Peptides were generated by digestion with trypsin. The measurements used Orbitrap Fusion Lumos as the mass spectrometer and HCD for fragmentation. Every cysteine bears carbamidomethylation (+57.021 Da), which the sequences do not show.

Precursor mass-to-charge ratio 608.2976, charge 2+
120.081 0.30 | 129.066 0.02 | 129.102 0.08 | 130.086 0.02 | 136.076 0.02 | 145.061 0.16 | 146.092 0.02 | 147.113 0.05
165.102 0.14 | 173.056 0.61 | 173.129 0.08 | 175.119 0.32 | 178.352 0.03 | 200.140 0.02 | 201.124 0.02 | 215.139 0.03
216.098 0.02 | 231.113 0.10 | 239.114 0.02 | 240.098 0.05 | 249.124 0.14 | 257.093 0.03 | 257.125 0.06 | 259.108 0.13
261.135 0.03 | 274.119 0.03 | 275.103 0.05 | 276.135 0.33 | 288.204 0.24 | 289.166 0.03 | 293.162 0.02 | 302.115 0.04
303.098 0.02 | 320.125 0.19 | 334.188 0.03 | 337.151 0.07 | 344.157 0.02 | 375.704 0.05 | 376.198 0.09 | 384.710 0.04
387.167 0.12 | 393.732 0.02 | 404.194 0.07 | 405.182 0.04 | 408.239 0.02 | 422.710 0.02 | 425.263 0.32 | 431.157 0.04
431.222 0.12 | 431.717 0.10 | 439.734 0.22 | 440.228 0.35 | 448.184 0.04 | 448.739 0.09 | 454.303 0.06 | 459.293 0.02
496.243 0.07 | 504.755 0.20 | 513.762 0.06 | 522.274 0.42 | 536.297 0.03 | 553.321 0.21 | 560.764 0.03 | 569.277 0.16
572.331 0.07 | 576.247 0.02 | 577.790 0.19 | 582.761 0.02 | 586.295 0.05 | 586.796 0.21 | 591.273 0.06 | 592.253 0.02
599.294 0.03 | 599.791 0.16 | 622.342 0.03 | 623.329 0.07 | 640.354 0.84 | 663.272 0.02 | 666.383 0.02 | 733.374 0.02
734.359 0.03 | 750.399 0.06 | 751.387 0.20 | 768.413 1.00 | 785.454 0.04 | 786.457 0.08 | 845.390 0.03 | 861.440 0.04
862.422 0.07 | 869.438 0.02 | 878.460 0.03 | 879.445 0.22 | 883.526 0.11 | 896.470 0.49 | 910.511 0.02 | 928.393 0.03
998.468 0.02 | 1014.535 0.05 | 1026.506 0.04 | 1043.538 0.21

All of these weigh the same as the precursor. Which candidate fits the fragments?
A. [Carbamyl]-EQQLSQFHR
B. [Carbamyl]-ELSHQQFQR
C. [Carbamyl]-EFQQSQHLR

Result: C, [Carbamyl]-EFQQSQHLR.

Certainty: 90%
Peak identities: y_1 = 175.12; y_2 = 288.20; y_3 = 425.26; y_4 = 553.32; y_5 = 640.35; y_6 = 768.41; y_6++ = 384.71; y_7 = 896.47; y_7++ = 448.74; y_8 = 1043.54; y_8++ = 522.27; b_1 = 173.06; b_2 = 320.13; b_3 = 448.18; b_4 = 576.25; b_5 = 663.27; b_7 = 928.39; y_3-NH3 = 408.24; y_4-NH3 = 536.30; y_5-H2O = 622.34; y_5-NH3 = 623.33; y_6-H2O = 750.40; y_6-NH3 = 751.39; y_6-H2O++ = 375.70; y_6-NH3++ = 376.20; y_7-H2O = 878.46; y_7-NH3 = 879.45; y_7-H2O++ = 439.73; y_7-NH3++ = 440.23; y_8-NH3 = 1026.51; y_8-NH3++ = 513.76; b_2-H2O = 302.12; b_3-NH3 = 431.16; a_1 = 145.06; p-H2O++ = 599.29; p-NH3++ = 599.79; int QS = 216.10; int QQ = 257.13; int FQ = 276.14; int QQS = 344.16; int FQQ = 404.19; immonium F = 120.08